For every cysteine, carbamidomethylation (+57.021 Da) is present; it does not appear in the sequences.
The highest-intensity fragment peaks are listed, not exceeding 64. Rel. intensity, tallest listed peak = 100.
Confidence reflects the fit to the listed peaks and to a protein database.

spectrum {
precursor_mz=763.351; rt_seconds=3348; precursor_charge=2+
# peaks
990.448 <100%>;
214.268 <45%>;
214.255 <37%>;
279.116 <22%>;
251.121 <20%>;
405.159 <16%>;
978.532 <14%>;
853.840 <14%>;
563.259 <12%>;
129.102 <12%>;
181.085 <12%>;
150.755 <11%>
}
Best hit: MFGSIPMQACQQK
Assignment confidence: 90%
Elemental formula: C64H104N18O19S3
Explained intensity: 58%
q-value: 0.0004
Protein: Zinc finger CCHC domain-containing protein 8 (Zcchc8, Q9CYA6)
Taxon: Mus musculus
Observed mass: 1524.687 Da
Labelled peaks: y4 563.26 | y8 990.45 | b2 279.12 | y1-H2O 129.10 | b4-H2O 405.16 | a2 251.12

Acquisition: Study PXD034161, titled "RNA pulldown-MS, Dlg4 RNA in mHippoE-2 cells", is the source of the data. This one is from Mus musculus. Sample details: strain: mHippoE-2; material: hippocampal cell line lysate; extract: RNA pulldown, streptavidin-agarose, biotin elution. Digested with trypsin. Run on Q Exactive HF.